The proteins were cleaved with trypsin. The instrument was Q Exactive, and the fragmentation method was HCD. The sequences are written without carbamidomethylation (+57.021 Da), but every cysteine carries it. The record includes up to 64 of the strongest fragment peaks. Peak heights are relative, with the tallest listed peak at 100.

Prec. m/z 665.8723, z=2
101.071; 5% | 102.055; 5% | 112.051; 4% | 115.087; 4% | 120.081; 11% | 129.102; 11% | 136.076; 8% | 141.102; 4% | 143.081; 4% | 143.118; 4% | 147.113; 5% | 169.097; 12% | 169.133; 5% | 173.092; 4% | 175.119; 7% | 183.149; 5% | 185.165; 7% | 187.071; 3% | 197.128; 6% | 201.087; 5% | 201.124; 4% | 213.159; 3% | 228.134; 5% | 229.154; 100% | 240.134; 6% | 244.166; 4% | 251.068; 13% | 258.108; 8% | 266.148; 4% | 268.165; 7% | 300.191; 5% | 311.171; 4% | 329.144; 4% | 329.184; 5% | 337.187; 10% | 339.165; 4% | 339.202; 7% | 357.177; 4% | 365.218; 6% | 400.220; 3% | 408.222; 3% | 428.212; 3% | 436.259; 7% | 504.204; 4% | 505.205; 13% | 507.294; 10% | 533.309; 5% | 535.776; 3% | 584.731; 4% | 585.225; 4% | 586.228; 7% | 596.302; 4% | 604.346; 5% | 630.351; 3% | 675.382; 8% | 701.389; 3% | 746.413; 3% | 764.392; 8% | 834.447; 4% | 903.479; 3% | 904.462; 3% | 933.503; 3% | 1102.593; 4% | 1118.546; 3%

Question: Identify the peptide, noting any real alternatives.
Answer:
* AEGVAPAPAPVAAPL (prob. 99%)

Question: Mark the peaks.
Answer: 102.055 -> immonium E, 173.092 -> a2, 201.087 -> b2, 228.134 -> internal GVA, 229.154 -> y2, 240.134 -> internal APA, 258.108 -> b3, 266.148 -> internal PAP, 268.165 -> internal VAP, 300.191 -> y3, 329.184 -> a4, 337.187 -> internal APAP, 339.165 -> b4-18, 339.202 -> internal VAPA, 357.177 -> b4, 365.218 -> internal PAPV, 400.220 -> a5, 428.212 -> b5, 507.294 -> internal PAPVAA, 533.309 -> internal PAPAPV, 596.302 -> b7, 764.392 -> b9, 1102.593 -> b13

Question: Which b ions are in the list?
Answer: b2, b3, b4, b5, b7, b9 and b13.

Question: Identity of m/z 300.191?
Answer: For m/z 300.191, the assignment is y3: the last 3 residues (APL), charge 1+.